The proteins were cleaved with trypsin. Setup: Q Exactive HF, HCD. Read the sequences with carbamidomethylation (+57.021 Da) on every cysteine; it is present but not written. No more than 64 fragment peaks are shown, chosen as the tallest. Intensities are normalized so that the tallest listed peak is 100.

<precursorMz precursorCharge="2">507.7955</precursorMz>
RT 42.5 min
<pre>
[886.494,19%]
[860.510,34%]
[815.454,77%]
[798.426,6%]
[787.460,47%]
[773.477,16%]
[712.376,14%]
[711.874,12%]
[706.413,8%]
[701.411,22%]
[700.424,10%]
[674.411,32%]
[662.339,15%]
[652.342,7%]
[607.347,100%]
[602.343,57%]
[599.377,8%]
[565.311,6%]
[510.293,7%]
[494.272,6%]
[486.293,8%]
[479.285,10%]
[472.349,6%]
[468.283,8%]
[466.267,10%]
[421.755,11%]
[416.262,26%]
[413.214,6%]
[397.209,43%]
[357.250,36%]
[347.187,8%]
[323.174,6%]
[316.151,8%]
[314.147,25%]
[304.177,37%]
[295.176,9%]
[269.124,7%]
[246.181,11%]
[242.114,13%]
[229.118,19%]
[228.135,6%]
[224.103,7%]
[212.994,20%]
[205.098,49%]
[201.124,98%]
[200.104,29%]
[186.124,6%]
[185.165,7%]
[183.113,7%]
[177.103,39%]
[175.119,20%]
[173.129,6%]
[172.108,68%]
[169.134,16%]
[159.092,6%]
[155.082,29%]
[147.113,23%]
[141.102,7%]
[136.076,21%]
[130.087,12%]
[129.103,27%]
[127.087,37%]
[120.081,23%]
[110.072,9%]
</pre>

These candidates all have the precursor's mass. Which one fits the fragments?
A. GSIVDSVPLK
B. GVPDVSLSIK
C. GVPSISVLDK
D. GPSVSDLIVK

D
b and y ions that find a matching peak: 3 for A, 2 for B, 3 for C and 9 for D.

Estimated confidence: confident
Assigned peaks: 127.087 [a2]; 860.510 [y8]; 674.411 [y6]; 155.082 [b2]; 129.103 [y1-H2O]; 147.113 [y1]; 773.477 [y7]; 242.114 [b3]; 130.087 [y1-NH3]; 246.181 [y2]; 421.755 [y8-H2O^2]; 479.285 [y9^2]; 224.103 [b3-H2O]; 472.349 [y4]; 323.174 [b4-H2O]